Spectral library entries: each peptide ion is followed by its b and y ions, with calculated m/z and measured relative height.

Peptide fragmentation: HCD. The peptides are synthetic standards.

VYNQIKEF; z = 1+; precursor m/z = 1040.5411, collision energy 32
263.139 36 b2
377.182 41 b3
423.224 53 y3
505.241 100 b4
536.308 10 y4
618.325 30 b5
778.409 12 y6
875.462 33 b7

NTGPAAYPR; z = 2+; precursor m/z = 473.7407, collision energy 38
175.119 36 y1
216.098 42 b2
272.172 32 y2
273.119 3 b3
337.685 29 y6^2
366.195 1 y7^2
435.235 36 y3
506.272 74 y4
577.309 76 y5
674.362 88 y6
731.383 100 y7
832.431 5 y8

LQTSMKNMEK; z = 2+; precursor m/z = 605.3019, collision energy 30
147.113 23 y1
242.150 45 b2
276.155 5 y2
343.198 7 b3
407.196 2 y3
434.207 5 y7^2
484.731 17 y8^2
521.239 13 y4
548.760 21 y9^2
649.334 10 y5
780.374 12 y6
867.406 29 y7
934.448 3 b8
968.454 100 y8
1063.491 7 b9
1096.513 4 y9

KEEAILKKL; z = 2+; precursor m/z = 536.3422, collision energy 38
132.102 22 y1
258.145 26 b2
260.197 100 y2
387.187 13 b3
388.292 39 y3
458.225 26 b4
470.795 13 b8^2
501.376 17 y4
571.309 57 b5
614.460 13 y5
684.393 35 b6
685.497 13 y6
812.488 30 b7
814.540 17 y7
943.582 22 y8

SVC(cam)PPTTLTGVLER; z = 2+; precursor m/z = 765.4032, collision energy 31
175.119 3 y1
187.108 4 b2
347.138 10 b3
417.246 2 y3
543.811 12 y10^2
573.336 5 y5
592.338 100 y11^2
672.353 15 y12^2
674.383 7 y6
787.467 5 y7
888.515 7 y8
989.563 5 y9
1086.615 24 y10
1183.668 47 y11
1343.699 3 y12

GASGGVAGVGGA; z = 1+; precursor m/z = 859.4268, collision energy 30
204.098 48 y3
303.166 26 y4
330.141 35 b5
360.188 29 y5
429.209 99 b6
431.225 100 y6
500.246 65 b7
557.268 78 b8
656.336 76 b9
713.358 36 b10
770.379 18 b11

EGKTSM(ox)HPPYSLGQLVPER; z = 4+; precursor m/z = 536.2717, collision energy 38
175.119 35 y1
187.071 1 b2
201.111 8 y3^2
304.162 8 y2
401.214 100 y3
500.283 28 y4
572.758 3 b10^2
613.367 21 y5
616.274 5 b11^2
672.816 4 b12^2
701.327 6 b13^2
765.356 3 b14^2
787.340 9 b7
798.447 2 y7

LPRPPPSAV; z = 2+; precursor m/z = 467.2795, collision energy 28
118.086 47 y1
189.123 44 y2
211.144 3 b2
232.653 12 b4^2
281.179 21 b5^2
329.705 9 b6^2
367.245 32 b3
373.221 29 b7^2
408.740 23 b8^2
410.737 22 y8^2
464.298 9 b4
470.261 7 y5
561.351 4 b5
567.314 35 y6
723.415 13 y7
745.436 91 b7
816.473 100 b8
820.468 30 y8

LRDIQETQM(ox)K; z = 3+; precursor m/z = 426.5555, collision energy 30
147.113 8 y1
193.113 10 b3^2
249.655 2 b4^2
262.131 5 y4^2
270.192 6 b2
294.148 30 y2
313.685 6 b5^2
378.206 3 b6^2
385.219 100 b3
422.207 8 y3
428.730 2 b7^2
498.303 74 b4
523.254 37 y4
626.362 28 b5
652.297 27 y5
755.405 9 b6

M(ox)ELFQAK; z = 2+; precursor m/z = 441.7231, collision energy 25
147.113 29 y1
218.150 47 y2
277.085 50 b2
303.684 5 y5^2
346.208 29 y3
390.169 42 b3
493.277 99 y4
537.238 7 b4
606.361 100 y5
665.296 4 b5
735.404 30 y6
736.333 3 b6

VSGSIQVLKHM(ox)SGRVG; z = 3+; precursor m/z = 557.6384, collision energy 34
187.108 37 b2
244.129 7 b3
331.161 12 b4
380.182 17 y7^2
388.230 7 y4
444.229 12 y8^2
475.262 17 y5
500.771 17 y9^2
550.306 24 y10^2
572.304 10 b6
614.335 34 y11^2
622.298 24 y6
670.877 20 y12^2
671.372 10 b7
714.393 15 y13^2
742.904 66 y14^2
759.357 44 y7
786.420 100 y15^2
887.452 20 y8
1000.536 27 y9
1099.604 7 y10

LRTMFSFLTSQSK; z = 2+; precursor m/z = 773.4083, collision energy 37
147.113 100 y1
234.145 98 y2
270.192 55 b2
362.203 15 y3
442.228 10 b7^2
449.235 43 y4
502.281 23 b4
549.294 13 b9^2
550.283 29 y5
649.349 19 b5
736.381 35 b6
810.436 8 y7
883.449 99 b7
996.534 45 b8
1097.581 23 b9
1184.613 31 b10
1312.672 19 b11

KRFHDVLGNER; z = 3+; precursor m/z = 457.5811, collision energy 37
175.119 57 y1
285.169 24 b4^2
285.203 4 b2
304.162 5 y2
342.682 54 b5^2
392.217 15 b6^2
418.204 8 y3
448.759 6 b7^2
475.226 93 y4
569.331 11 b4
588.310 100 y5
684.358 39 b5
687.378 26 y6
783.426 5 b6
802.405 12 y7

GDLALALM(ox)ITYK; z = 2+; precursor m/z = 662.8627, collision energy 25
147.113 6 y1
286.140 44 b3
310.176 16 y2
357.177 52 b4
411.224 12 y3
470.261 27 b5
484.778 6 y8^2
520.296 5 y9^2
524.308 9 y4
541.298 22 b6
576.839 6 y10^2
654.382 7 b7
671.343 22 y5
784.427 54 y6
801.417 5 b8
855.464 100 y7
914.502 5 b9
968.549 68 y8
1015.549 5 b10
1039.586 24 y9